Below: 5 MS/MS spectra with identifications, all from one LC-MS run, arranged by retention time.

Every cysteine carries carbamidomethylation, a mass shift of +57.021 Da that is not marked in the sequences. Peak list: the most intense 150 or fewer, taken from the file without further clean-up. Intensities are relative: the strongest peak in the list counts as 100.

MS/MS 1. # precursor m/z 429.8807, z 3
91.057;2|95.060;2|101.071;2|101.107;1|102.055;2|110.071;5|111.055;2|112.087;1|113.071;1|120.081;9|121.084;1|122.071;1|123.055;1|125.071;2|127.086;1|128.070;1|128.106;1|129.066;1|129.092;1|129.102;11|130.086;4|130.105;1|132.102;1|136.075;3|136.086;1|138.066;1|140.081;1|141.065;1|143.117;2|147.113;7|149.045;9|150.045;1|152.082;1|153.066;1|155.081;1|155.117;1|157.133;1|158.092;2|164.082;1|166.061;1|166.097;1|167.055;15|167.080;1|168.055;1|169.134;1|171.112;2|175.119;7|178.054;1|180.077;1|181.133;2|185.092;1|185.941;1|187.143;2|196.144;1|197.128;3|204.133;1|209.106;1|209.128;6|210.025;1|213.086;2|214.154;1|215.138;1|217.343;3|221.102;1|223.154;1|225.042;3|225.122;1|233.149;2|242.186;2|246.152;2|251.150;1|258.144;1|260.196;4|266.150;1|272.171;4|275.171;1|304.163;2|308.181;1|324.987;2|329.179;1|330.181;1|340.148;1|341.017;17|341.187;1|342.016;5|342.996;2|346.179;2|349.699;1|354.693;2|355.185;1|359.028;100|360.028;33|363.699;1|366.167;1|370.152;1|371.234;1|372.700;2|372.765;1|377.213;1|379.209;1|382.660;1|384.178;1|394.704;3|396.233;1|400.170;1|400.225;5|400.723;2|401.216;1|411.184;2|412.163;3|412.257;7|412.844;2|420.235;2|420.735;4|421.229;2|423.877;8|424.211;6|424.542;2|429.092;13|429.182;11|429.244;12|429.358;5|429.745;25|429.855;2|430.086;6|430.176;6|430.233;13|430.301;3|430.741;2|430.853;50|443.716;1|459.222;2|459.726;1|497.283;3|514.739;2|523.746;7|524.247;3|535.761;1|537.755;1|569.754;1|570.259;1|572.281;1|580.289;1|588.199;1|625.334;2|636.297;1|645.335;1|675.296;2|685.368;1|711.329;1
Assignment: QLEEERQEAR (90%)
Elemental formula: C51H86N18O21 | Mass error: -0.9 ppm | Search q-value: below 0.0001 | Taxon: Mus musculus
Assignments:
- a1, 101.071
- immonium E, 102.055
- immonium R-NH3, 112.087
- y1-NH3, 158.092
- y1, 175.119
- a2, 214.154
- b2-NH3, 225.122
- y2, 246.152
- y5²⁺, 330.181
- y6²⁺, 394.704
- p-H2O³⁺, 423.877
- p-H2O³⁺ M+1, 424.211
- p-H2O³⁺ M+2, 424.542
- y7²⁺, 459.222
- y7²⁺ M+1, 459.726
- y8-H2O²⁺, 514.739
- y8²⁺, 523.746
- y8²⁺ M+1, 524.247
- y9²⁺, 580.289

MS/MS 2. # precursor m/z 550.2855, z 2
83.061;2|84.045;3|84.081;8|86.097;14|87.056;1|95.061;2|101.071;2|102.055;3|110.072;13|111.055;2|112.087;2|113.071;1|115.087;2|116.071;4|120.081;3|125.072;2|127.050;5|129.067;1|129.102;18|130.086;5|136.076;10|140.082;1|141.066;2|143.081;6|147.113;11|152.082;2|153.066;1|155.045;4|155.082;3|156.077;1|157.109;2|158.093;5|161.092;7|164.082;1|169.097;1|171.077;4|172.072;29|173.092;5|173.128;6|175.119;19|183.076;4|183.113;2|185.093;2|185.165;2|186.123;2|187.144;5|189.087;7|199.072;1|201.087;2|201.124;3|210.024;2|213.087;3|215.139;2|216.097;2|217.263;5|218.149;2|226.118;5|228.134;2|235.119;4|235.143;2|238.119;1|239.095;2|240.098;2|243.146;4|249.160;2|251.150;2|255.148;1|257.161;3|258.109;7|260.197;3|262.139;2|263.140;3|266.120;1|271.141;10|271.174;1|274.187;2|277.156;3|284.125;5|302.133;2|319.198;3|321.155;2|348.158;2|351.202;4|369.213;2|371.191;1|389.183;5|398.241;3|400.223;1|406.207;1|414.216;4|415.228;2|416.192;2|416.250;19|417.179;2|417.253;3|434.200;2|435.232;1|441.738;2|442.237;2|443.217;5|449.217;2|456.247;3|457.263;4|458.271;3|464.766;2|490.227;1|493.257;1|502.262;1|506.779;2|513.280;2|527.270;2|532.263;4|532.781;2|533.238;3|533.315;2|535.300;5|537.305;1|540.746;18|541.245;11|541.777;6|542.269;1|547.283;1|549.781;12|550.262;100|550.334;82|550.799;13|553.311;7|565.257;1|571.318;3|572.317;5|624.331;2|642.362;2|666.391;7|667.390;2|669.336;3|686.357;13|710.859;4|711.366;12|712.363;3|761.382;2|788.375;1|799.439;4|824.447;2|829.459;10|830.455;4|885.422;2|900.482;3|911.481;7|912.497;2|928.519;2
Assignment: STSISSFKDK (99%)
Elemental formula: C47H78N12O18 | Mass error: +0.7 ppm | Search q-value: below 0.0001 | Taxon: Mus musculus
Assignments:
- immonium K-NH3, 84.081
- immonium L/I, 86.097
- immonium F, 120.081
- y1-H2O, 129.102
- y1-NH3, 130.086
- y1, 147.113
- a2, 161.092
- b2-H2O, 171.077
- b2, 189.087
- b3-H2O, 258.109
- y2, 262.139
- b4-H2O, 371.191
- y8²⁺, 456.247
- y4, 537.305
- p-NH3²⁺, 541.777
- y5, 624.331
- y6, 711.366
- y6 M+1, 712.363
- y7, 824.447
- y8, 911.481
Another precursor seems to contribute: GNVYIHPTAK [z=2] - b2 172.072, y2 218.149, b3 271.141, y3 319.198, y4 416.250, b4 434.200, b5 547.283, y5 553.311, y6 666.391, y7 829.459, y8 928.519

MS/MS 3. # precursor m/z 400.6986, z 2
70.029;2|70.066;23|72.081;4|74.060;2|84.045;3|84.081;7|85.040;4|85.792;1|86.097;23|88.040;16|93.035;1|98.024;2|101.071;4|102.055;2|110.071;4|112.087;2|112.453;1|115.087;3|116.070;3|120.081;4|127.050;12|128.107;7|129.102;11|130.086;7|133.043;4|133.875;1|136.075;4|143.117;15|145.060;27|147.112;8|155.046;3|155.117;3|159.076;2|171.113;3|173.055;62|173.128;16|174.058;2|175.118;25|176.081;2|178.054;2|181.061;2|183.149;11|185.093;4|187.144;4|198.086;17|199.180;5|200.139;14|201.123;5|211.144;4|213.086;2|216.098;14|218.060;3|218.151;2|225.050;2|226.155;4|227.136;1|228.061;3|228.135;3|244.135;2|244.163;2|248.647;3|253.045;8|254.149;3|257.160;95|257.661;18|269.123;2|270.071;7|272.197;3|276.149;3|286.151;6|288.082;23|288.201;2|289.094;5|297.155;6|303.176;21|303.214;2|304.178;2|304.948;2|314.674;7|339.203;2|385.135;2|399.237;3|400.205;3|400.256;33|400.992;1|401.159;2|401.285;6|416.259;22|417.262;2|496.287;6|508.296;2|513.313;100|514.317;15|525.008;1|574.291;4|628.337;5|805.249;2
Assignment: DGDPLQR (98%)
Elemental formula: C32H53N11O13 | Mass error: +0.3 ppm | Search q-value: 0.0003 | Taxon: Mus musculus
Assignments:
- immonium P, 70.066
- immonium Q-NH3, 84.045
- immonium L/I, 86.097
- a1, 88.040
- immonium Q, 101.071
- immonium R-NH3, 112.087
- a2, 145.060
- b2-H2O, 155.046
- b2, 173.055
- b2 M+1, 174.058
- y1, 175.118
- internal-PL-CO, 183.149
- internal-DP-CO, 185.093
- internal-PL, 211.144
- internal-DP, 213.086
- y4-NH3²⁺, 248.647
- y4²⁺, 257.160
- y4²⁺ M+1, 257.661
- b3-H2O, 270.071
- y2-NH3, 286.151
- b3, 288.082
- y2, 303.176
- y2 M+1, 304.178
- y5²⁺, 314.674
- internal-PLQ, 339.203
- b4, 385.135
- y3, 416.259
- y3 M+1, 417.262
- y4-NH3, 496.287
- y4, 513.313
- y4 M+1, 514.317
- y5, 628.337

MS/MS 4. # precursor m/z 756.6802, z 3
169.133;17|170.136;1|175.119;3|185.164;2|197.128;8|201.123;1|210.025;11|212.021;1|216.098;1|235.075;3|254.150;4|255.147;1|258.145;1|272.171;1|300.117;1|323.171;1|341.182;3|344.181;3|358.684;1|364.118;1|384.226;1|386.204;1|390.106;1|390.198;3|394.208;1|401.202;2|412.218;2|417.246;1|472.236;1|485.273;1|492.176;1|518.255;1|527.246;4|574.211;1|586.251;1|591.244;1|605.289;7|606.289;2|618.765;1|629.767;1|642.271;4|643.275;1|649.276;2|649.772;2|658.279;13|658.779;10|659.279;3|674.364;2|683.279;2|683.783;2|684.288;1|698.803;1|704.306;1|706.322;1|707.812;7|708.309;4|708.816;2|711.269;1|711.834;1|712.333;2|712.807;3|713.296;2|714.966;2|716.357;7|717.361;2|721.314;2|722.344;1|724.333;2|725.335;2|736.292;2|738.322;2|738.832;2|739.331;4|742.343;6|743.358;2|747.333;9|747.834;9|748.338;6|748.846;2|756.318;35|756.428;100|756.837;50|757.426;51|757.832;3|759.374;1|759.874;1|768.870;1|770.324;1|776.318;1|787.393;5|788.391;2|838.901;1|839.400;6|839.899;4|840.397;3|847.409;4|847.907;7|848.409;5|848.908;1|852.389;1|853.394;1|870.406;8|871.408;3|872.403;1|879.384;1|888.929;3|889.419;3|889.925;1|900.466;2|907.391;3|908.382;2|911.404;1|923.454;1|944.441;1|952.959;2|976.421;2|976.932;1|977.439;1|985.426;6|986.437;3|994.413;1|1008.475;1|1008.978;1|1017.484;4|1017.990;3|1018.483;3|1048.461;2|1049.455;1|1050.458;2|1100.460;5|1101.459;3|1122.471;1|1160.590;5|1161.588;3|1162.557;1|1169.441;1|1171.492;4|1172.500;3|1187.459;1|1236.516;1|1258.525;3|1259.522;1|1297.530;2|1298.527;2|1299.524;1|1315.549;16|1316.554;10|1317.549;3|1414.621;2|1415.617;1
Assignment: SM(ox)EQVCGGDKPYIAPSDLER (99%)
Elemental formula: C94H150N26O35S2 | Mass error: -0.5 ppm | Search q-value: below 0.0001 | Taxon: Mus musculus
Assignments:
- y1, 175.119
- b2, 235.075
- b3-CH4SO, 300.117
- y6²⁺, 358.684
- b3, 364.118
- y3, 417.246
- b4, 492.176
- b5-CH4SO, 527.246
- b5-NH3, 574.211
- b5, 591.244
- y6, 716.357
- y6 M+1, 717.361
- y14²⁺, 759.374
- y14²⁺ M+1, 759.874
- y7, 787.393
- y7 M+1, 788.391
- y15²⁺, 839.400
- y15²⁺ M+1, 839.899
- y15²⁺ M+2, 840.397
- y16²⁺, 888.929
- y17-NH3²⁺, 944.441
- y17²⁺, 952.959
- y18-H2O²⁺, 1008.475
- y18-H2O²⁺ M+1, 1008.978
- y18²⁺, 1017.484
- y18²⁺ M+1, 1017.990
- y18²⁺ M+2, 1018.483
- y10, 1160.590
- y10 M+1, 1161.588

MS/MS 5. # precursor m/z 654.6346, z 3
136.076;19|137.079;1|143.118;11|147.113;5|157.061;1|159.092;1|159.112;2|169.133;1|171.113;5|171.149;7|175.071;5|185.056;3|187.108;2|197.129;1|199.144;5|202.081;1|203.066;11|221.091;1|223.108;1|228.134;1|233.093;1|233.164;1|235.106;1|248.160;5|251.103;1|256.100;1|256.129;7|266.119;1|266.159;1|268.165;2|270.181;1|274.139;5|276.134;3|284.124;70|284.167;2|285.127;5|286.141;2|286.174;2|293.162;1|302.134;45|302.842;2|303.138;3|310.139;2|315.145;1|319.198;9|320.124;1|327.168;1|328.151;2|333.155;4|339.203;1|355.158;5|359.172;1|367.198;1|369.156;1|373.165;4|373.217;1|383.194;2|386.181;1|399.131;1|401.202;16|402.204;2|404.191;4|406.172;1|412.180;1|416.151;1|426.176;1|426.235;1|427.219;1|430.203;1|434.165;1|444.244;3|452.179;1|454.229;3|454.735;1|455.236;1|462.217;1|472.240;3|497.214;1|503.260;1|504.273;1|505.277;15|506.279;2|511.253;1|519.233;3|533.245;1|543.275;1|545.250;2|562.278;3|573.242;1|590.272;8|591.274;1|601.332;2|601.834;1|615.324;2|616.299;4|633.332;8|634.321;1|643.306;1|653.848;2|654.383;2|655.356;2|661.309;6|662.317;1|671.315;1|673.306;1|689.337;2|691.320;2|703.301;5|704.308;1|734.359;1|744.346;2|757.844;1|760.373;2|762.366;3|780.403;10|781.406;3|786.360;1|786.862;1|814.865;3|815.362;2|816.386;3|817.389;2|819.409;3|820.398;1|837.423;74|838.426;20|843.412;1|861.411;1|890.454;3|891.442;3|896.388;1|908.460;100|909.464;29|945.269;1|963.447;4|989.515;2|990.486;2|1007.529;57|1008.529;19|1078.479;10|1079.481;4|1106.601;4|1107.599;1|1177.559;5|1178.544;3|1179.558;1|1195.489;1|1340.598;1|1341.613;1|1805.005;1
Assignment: GLYGGSSYVDFLCCVHK (90%)
Elemental formula: C87H128N22O26S2 | Mass error: +0.4 ppm | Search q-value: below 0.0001 | Taxon: Mus musculus
Assignments:
- immonium Y, 136.076
- immonium Y M+1, 137.079
- a2, 143.118
- y1, 147.113
- b2, 171.113
- y2-H2O, 266.159
- y2, 284.167
- b5-H2O, 430.203
- y4, 543.275
- y5, 703.301
- y5 M+1, 704.308
- y12²⁺, 757.844
- y13²⁺, 786.360
- y13²⁺ M+1, 786.862
- y14²⁺, 814.865
- y14²⁺ M+1, 815.362
- y6, 816.386
- y6 M+1, 817.389
- y15²⁺, 896.388
- y7, 963.447
- y8, 1078.479
- y8 M+1, 1079.481
- y9, 1177.559
- y10, 1340.598
- y10 M+1, 1341.613

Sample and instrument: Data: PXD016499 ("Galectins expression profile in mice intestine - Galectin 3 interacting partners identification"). Derived from Mus musculus. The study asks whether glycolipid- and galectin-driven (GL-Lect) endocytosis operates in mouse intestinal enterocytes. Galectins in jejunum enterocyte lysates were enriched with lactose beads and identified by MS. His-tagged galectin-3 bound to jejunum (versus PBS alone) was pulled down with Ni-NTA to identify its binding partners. For digestion, trypsin was used. Note that fragmentation was by HCD.